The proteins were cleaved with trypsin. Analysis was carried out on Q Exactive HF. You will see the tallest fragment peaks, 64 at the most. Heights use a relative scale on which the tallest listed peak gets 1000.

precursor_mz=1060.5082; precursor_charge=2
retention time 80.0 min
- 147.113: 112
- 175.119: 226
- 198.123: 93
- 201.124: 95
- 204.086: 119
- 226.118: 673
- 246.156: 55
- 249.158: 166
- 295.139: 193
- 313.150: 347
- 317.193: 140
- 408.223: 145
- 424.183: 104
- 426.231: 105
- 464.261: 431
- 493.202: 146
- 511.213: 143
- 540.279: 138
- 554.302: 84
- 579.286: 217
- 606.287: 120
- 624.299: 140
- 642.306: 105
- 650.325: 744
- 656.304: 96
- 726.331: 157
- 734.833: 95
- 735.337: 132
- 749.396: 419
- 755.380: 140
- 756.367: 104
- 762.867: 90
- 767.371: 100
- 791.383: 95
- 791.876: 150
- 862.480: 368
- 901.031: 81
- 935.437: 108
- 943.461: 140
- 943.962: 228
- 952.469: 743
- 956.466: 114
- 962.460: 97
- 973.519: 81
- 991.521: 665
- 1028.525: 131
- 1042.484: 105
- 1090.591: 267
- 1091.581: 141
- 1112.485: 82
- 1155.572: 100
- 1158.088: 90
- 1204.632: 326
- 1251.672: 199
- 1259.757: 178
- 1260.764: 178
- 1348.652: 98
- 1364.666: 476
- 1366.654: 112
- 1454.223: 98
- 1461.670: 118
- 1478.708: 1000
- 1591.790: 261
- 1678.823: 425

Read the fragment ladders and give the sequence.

The precursor appears at m/z 1060.5082 with charge 2+; its neutral mass is 2119.002 Da.

The y ladder begins at 19.018 (water plus a proton) and is read from the C-terminus:
y1 175.119: +156.101 = R
y2 246.156: +71.037 = A
y3 317.193: +71.037 = A
y4 464.261: +147.068 = F
y5 579.286: +115.025 = D
y6 650.325: +71.039 = A
y7 749.396: +99.071 = V
y8 862.480: +113.084 = L/I
y9 991.521: +129.041 = E
y10 1090.591: +99.070 = V
y11 1204.632: +114.041 = N
y12 1364.666: +160.034 = C(+57.02)
y13 1478.708: +114.042 = N
y14 1591.790: +113.082 = L/I
y15 1678.823: +87.033 = S
Remainder from the last y ion to MH+: 441.19 = a gap of unknown composition

That gives <441.19>SLNC[+57.0215]NVELVADFAAR; these steps do not settle the rest. Read L as L or I.

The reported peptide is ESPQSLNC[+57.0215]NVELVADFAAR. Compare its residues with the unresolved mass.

441.19: ESPQ, 441.186 by calculation
The peptide's calculated mass is 2119.000 Da.

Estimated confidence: high
Fragment ions:
175.12,y1
198.12,internal PQ-CO
201.12,internal SL
226.12,internal PQ
246.16,y2
295.14,internal SPQ-H2O
313.15,internal SPQ
317.19,y3
424.18,b4-H2O
464.26,y4
511.21,b5-H2O
540.28,internal PQSLN
579.29,y5
624.30,b6-H2O
642.31,b6
650.33,y6
749.40,y7
862.48,y8
943.46,y17-H2O++
943.96,y17-NH3++
952.47,y17++
973.52,y9-H2O
991.52,y9
1090.59,y10
1204.63,y11
1364.67,y12
1461.67,y13-NH3
1478.71,y13
1591.79,y14
1678.82,y15